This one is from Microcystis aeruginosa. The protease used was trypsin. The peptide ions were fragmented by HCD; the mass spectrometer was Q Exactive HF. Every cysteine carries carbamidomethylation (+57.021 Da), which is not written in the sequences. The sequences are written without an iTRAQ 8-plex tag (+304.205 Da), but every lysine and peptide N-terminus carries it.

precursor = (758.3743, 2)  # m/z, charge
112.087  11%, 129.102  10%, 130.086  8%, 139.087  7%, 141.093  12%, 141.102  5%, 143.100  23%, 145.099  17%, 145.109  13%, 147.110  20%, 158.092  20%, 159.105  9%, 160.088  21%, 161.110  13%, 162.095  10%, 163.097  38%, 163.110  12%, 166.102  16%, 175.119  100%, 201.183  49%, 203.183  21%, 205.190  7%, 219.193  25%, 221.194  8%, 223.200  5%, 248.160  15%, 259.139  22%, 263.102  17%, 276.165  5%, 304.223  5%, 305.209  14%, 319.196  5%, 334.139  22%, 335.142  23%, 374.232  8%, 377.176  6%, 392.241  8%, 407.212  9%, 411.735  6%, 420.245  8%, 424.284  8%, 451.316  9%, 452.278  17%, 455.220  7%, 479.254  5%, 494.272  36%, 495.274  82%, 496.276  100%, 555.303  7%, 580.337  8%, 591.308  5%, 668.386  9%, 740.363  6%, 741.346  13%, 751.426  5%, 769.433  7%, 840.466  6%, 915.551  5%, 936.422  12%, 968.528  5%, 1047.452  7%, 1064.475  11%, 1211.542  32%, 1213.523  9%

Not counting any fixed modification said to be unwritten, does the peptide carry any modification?
No reportable modification.

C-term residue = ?
The residue is arginine (R).

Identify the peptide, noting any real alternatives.
FQGQCTISDR - very strong, 98%

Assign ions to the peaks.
{"175.119": "y1", "377.176": "y3", "591.308": "y5", "936.422": "y8", "1064.475": "y9", "452.278": "b1", "580.337": "b2", "158.092": "y1-NH3", "1047.452": "y9-NH3", "424.284": "a1", "112.087": "Imm-R-NH3", "305.209": "intact tag"}

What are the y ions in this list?
y1, y3, y5, y8 and y9.

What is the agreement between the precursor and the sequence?
Calc. m/z 758.3800, error -7.5 ppm.